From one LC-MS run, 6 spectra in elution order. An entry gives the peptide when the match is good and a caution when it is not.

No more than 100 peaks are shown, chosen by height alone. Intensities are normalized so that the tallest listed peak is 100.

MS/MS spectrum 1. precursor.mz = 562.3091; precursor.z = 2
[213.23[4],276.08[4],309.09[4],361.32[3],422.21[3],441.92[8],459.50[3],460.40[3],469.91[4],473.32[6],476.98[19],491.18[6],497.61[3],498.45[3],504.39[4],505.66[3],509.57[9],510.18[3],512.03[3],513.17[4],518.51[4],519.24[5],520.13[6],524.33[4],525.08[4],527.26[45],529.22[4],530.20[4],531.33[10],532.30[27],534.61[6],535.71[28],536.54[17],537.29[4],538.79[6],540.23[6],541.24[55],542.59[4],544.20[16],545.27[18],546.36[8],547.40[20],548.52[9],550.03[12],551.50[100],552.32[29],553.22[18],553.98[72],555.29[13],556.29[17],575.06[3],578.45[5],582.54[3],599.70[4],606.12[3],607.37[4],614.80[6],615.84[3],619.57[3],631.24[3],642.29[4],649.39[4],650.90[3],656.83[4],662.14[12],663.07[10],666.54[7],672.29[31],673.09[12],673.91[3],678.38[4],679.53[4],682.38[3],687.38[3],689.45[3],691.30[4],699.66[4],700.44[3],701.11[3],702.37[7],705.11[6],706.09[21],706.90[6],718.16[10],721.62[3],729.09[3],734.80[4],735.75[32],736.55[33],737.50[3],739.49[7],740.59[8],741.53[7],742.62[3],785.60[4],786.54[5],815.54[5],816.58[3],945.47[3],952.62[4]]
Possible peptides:
  (+43.01)-QHIELALEK - 90%
Mods: carbamylation on the N-terminus
Bond coverage: 5 of 8
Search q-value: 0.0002
What each peak is: 276.08 y2, 702.37 y6, 815.54 y7, 952.62 y8, 476.98 y8++, 309.09 b2, 422.21 b3, 551.50 b4, 555.29 y5-H2O, 556.29 y5-NH3, 552.32 b4 13C, 816.58 y7 13C

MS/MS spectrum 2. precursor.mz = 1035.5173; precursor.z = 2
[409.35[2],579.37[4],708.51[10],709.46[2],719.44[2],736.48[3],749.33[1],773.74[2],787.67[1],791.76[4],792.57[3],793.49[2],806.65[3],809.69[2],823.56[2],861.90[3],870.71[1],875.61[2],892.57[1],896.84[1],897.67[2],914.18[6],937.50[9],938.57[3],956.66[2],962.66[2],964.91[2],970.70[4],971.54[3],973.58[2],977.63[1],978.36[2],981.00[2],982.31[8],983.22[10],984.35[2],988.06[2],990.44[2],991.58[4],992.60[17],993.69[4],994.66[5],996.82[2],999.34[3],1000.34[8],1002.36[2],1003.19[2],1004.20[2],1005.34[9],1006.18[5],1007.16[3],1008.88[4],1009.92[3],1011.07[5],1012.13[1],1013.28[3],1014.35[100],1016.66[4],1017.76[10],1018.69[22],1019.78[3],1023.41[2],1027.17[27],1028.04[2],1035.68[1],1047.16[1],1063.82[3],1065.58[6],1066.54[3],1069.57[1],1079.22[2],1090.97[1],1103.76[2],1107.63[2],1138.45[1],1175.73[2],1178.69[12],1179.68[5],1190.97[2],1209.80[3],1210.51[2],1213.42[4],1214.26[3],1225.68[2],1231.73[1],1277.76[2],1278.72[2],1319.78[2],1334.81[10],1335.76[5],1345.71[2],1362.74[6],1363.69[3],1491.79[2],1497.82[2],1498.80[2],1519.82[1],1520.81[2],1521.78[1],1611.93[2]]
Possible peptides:
  (+43.01)-SLSQNYGVLKNDEGIAYR - 85%
Mods: carbamylation on the N-terminus
Bond coverage: 13 of 17
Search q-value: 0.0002
What each peak is: 409.35 y3, 579.37 y5, 708.51 y6, 823.56 y7, 937.50 y8, 1065.58 y9, 1178.69 y10, 1277.76 y11, 1334.81 y12, 1497.82 y13, 1611.93 y14, 914.18 y16++, 970.70 y17++, 736.48 b6, 1362.74 b12, 1491.79 b13, 719.44 b6-NH3, 1345.71 b12-NH3, 1520.81 a14, 709.46 y6 13C, 938.57 y8 13C, 1066.54 y9 13C, 1179.68 y10 13C, 1278.72 y11 13C, 1335.76 y12 13C, 1363.69 b12 13C, 1498.80 y13 13C

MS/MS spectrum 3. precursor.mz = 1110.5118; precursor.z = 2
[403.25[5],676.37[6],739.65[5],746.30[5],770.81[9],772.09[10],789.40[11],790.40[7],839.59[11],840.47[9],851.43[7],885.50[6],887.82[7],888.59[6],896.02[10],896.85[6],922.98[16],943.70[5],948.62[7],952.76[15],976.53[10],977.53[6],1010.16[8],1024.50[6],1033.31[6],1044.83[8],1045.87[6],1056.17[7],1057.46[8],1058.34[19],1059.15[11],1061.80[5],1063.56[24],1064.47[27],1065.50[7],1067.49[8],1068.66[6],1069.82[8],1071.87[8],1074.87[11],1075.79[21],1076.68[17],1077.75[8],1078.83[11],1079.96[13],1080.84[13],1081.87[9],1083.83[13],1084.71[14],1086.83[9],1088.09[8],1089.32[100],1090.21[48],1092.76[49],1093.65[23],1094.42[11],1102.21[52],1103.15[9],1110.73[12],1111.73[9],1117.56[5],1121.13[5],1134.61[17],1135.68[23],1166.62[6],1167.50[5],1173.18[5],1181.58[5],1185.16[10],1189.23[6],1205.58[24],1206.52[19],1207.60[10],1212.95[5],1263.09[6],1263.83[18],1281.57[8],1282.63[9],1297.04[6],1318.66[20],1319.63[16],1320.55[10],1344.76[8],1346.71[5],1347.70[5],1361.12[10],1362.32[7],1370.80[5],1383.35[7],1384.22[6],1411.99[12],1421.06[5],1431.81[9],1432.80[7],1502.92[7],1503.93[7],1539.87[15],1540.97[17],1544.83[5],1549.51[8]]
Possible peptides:
  (+43.01)-SADESGQALLAASHYASDEVR - 80%
What each peak is: 403.25 y3, 676.37 y6, 839.59 y7, 976.53 y8, 1063.56 y9, 1134.61 y10, 1205.58 y11, 1318.66 y12, 1431.81 y13, 1502.92 y14, 952.76 y18++, 1010.16 y19++, 789.40 b8, 1544.83 b15, 1117.56 y10-NH3, 885.50 b9-NH3, 790.40 b8 13C, 977.53 y8 13C, 1206.52 y11 13C, 1319.63 y12 13C, 1432.80 y13 13C, 1503.93 y14 13C

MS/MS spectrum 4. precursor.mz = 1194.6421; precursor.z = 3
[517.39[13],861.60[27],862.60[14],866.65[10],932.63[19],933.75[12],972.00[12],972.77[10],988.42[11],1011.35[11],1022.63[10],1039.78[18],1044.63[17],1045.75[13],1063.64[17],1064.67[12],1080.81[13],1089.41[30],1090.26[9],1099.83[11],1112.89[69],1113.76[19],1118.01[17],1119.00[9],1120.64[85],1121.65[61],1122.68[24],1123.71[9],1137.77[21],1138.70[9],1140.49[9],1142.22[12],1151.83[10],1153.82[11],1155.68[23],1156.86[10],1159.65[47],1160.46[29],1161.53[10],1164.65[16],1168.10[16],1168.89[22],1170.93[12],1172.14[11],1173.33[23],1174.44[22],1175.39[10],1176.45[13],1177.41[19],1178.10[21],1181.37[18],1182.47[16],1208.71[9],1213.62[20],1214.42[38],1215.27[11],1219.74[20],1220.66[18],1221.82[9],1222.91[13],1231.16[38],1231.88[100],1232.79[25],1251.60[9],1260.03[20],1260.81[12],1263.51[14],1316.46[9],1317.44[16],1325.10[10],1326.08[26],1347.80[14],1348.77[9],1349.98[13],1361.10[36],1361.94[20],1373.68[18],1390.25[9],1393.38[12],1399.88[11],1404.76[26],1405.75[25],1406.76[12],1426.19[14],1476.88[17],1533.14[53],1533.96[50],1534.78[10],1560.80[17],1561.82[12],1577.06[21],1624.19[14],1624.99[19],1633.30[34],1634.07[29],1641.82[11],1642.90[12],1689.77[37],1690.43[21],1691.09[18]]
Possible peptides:
  LIASVADDEAAVPNN(+0.98)KITVVGVGQVGMAC(+57.02)AISILGK - 45%
  LIASVADDEAAVPN(+0.98)NKITVVGVGQVGMAC(+57.02)AISILGK - 30%
  LIASVADDEAAVPNNKITVVGVGQVGMAC(+57.02)AISILGK with an M+1 precursor - 5%
What each peak is (top candidate): 517.39 y5, 861.60 y8, 932.63 y9, 1063.64 y10, 1120.64 y11, 1219.74 y12, 1347.80 y13, 1404.76 y14, 1560.80 y16, 1214.42 y24++, 1155.68 b12, 1231.88 b25++, 1361.10 b28++, 1476.88 b30++, 1533.14 b31++, 1577.06 b32++, 1633.30 b33++, 1689.77 b34++, 1326.08 b27++ or y27-H2O++, 1642.90 y33++ or y17-NH3, 862.60 y8 13C, 933.75 y9 13C, 1064.67 y10 13C, 1121.65 y11 13C, 1156.86 b12 13C, 1220.66 y12 13C, 1405.75 y14 13C, 1561.82 y16 13C

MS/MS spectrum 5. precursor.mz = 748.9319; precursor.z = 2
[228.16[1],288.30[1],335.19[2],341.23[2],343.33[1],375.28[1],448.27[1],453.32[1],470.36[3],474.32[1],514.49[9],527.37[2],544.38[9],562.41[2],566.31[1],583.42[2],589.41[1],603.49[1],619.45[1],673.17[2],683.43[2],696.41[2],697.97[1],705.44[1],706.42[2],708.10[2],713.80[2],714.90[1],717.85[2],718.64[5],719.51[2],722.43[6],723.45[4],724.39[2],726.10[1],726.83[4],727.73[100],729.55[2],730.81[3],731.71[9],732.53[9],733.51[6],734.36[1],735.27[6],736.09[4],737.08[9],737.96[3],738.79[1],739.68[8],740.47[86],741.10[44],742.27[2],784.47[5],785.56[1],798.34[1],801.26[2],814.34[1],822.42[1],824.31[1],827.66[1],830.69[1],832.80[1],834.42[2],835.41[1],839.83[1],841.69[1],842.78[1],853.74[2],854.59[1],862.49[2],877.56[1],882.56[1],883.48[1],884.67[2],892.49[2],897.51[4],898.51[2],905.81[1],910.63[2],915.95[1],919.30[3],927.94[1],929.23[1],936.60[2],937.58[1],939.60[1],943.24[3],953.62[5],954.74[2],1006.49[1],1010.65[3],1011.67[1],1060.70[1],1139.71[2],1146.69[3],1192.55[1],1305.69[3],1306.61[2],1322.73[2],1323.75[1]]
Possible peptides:
  (+43.01)-ALLELLTRPGNTR - 75%
What each peak is: 544.38 y5, 514.49 y9++, 470.36 b4, 583.42 b5, 696.41 b6, 953.62 b8, 784.47 y7-NH3, 897.51 y8-NH3, 1010.65 y9-NH3, 936.60 b8-NH3, 1305.69 b12-NH3, 739.68 p-H2O++, 785.56 y7-NH3 13C, 898.51 y8-NH3 13C, 937.58 b8-NH3 13C, 954.74 b8 13C, 1011.67 y9-NH3 13C, 1306.61 b12-NH3 13C

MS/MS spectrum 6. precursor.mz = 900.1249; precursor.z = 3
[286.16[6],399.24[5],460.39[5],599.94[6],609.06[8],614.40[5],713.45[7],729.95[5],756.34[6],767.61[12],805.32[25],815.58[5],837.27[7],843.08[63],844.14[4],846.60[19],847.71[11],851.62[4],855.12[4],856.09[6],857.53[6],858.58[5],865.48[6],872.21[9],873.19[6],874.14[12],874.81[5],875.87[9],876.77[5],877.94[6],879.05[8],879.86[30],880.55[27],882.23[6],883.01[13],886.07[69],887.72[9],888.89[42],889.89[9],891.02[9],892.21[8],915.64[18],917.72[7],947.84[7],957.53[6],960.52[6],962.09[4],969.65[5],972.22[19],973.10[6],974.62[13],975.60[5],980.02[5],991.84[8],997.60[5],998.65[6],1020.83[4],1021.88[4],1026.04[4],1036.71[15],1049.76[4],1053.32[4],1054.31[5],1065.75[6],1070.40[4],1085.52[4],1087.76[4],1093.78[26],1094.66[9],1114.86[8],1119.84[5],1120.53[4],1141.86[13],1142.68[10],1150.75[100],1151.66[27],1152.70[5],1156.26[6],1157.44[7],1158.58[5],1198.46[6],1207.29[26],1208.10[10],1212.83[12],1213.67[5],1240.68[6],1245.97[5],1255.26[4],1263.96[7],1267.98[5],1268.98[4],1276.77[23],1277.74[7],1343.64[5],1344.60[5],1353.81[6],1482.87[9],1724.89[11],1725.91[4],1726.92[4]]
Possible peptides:
  (+43.01)-ELINNELSHFLEEIKEQEVVDK - 85%
Mods: carbamylation on the N-terminus
Bond coverage: 16 of 21
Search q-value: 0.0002
What each peak is: 460.39 y4, 846.60 y7, 974.62 y8, 1087.76 y9, 872.21 y14++, 915.64 y15++, 972.22 y16++, 1036.71 y17++, 1150.75 y19++, 767.61 y19+++, 1207.29 y20++, 805.32 y20+++, 1263.96 y21++, 843.08 y21+++, 286.16 b2, 399.24 b3, 756.34 b6, 1240.68 b10, 1353.81 b11, 1482.87 b12, 1724.89 b14, 991.84 b16++, 1276.77 b21++, 1141.86 y19-H2O++, 1093.78 y18++ or b9, 847.71 y7 13C, 975.60 y8 13C, 1725.91 b14 13C

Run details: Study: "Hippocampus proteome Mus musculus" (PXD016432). Origin (species): Mus musculus. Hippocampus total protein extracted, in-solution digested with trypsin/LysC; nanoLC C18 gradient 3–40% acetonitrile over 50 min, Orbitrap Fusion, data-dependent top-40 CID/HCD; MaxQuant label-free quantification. Digestion enzyme: trypsin. Tandem mass spectra were obtained on Orbitrap Fusion ETD by means of CID fragmentation. The fragment scans are low resolution (about ±0.5 m/z).